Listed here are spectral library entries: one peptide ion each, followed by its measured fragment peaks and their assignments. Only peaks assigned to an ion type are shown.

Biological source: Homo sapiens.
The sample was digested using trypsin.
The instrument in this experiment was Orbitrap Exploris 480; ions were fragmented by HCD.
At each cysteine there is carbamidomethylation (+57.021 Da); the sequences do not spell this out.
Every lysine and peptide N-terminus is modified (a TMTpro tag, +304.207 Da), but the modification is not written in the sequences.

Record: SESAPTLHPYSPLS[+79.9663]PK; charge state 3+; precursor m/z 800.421
110.07; 100 "imm(H)"
233.13; 8 "int(PY-CO)"
235.12; 6 "int(HP)"
261.12; 8 "int(PY)"
305.21; 11 "tag ion"
309.20; 6 "y3-H3PO4++"
348.16; 12 "int(PYS)"
392.25; 6 "b1"
414.27; 7 "y5-H3PO4++"
451.32; 24 "y1"
457.79; 6 "y6-H3PO4++"
463.26; 5 "y5++"
521.29; 8 "b2"
548.37; 72 "y2"
564.30; 24 "b8++"
587.84; 5 "y8-H3PO4++"
608.32; 18 "b3"
612.83; 6 "b9++"
617.39; 32 "y3-H3PO4"
651.36; 9 "a4"
661.35; 8 "b4-H2O"
679.36; 76 "b4"
694.36; 6 "b10++"
728.87; 8 "b11-H2O++"
730.48; 10 "y4-H3PO4"
737.88; 7 "b11++"
767.76; 7 "precursor-H3PO4+++"
827.53; 43 "y5-H3PO4"
849.46; 5 "a6"
859.45; 20 "b6-H2O"
877.46; 61 "b6"
914.56; 19 "y6-H3PO4"
925.51; 5 "y5"
962.55; 20 "a7"
972.53; 19 "b7-H2O"
990.54; 70 "b7"
1077.63; 6 "y7-H3PO4"
1099.61; 11 "a8"
1127.60; 24 "b8"
1174.68; 30 "y8-H3PO4"
Chance of being right: 0.99

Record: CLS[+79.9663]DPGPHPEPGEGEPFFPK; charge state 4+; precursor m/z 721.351
110.07; 6 "imm(H)"
120.08; 41 "imm(F)"
187.07; 4 "int(GE)"
217.13; 22 "int(PF-CO)"
227.10; 3 "int(PE)"
245.13; 14 "int(PF)"
274.69; 35 "y2++"
284.12; 5 "int(EPG)"
305.21; 7 "tag ion"
348.22; 5 "y3++"
389.19; 5 "int(PGPH)"
392.20; 3 "int(PFF)"
451.32; 35 "y1"
465.25; 5 "b1"
470.19; 8 "int(PGEGE)"
548.37; 100 "y2"
567.24; 2 "int(PEPGEG)"
575.79; 5 "b8-H3PO4++"
615.29; 10 "int(PGPHPE)"
647.35; 3 "b3-H3PO4"
688.83; 11 "b10-H3PO4++"
695.44; 11 "y3"
737.82; 5 "b10++"
762.38; 56 "b4-H3PO4"
765.87; 5 "b12-H3PO4++"
830.39; 5 "b13-H3PO4++"
830.89; 5 "b13-H3PO4++ iso1"
842.51; 3 "y4"
858.90; 8 "b14-H3PO4++"
860.35; 12 "b4"
907.89; 4 "b14++"
916.45; 3 "b6-H3PO4"
923.42; 18 "b15-H3PO4++"
972.41; 7 "b15++"
1045.49; 2 "b17-H3PO4++"
1150.56; 9 "b8-H3PO4"
1248.55; 2 "b8"
Chance of being right: 0.99

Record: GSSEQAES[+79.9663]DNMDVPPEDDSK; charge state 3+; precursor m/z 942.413
195.11; 3 "int(PP)"
199.11; 5 "int(PE-CO)"
227.10; 6 "int(PE)"
305.21; 7 "tag ion"
342.13; 3 "int(PED)"
362.24; 4 "b1"
439.18; 6 "int(PPED)"
449.27; 6 "b2"
451.32; 13 "y1"
457.16; 4 "int(PEDD)"
497.75; 21 "y6++"
536.30; 6 "b3"
537.27; 3 "y7-H2O++"
538.35; 20 "y2"
546.28; 100 "y7++"
554.21; 8 "int(PPEDD)"
637.34; 3 "a4"
653.38; 12 "y3"
665.34; 22 "b4"
765.41; 4 "a5"
768.41; 17 "y4"
793.40; 32 "b5"
846.43; 4 "b6-H2O"
864.44; 28 "b6"
897.45; 12 "y5"
993.48; 13 "b7"
994.50; 22 "y6"
1062.51; 5 "b8-H3PO4"
1073.54; 6 "y7-H2O"
1091.55; 45 "y7"
1177.53; 8 "b9-H3PO4"
1537.64; 11 "b12-H3PO4"
Chance of being right: 0.99

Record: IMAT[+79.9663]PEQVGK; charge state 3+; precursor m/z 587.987
199.11; 11 "int(PE-CO)"
209.09; 4 "int(PE-H2O)"
226.16; 3 "y1++"
227.10; 12 "int(PE)"
254.68; 3 "y2++"
305.21; 12 "tag ion"
355.16; 11 "int(PEQ)"
390.30; 9 "a1"
418.30; 42 "b1"
451.32; 18 "y1"
508.34; 100 "y2"
549.34; 42 "b2"
592.38; 3 "a3"
607.41; 40 "y3"
620.38; 29 "b3"
703.41; 68 "b4-H3PO4"
718.44; 9 "y4-NH3"
735.47; 7 "y4"
846.50; 3 "y5-H2O"
864.51; 3 "y5"
929.51; 13 "b6-H3PO4"
1027.48; 3 "b6"
Chance of being right: 0.99

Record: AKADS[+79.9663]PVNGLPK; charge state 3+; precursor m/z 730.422
305.21; 12 "tag ion"
376.25; 6 "b1"
440.30; 3 "b3++"
451.32; 16 "y1"
497.81; 21 "b4++"
532.32; 33 "b5-H3PO4++"
548.37; 100 "y2"
580.85; 5 "b6-H3PO4++"
630.38; 5 "b7-H3PO4++"
661.46; 4 "y3"
687.41; 6 "b8-H3PO4++"
697.76; 8 "precursor-H3PO4+++"
715.92; 15 "b9-H3PO4++"
718.48; 11 "y4"
772.46; 6 "b10-H3PO4++"
832.52; 8 "y5"
994.62; 4 "b4"
1028.64; 9 "y7"
1063.64; 5 "b5-H3PO4"
1543.91; 3 "b10-H3PO4"
Chance of being right: 0.99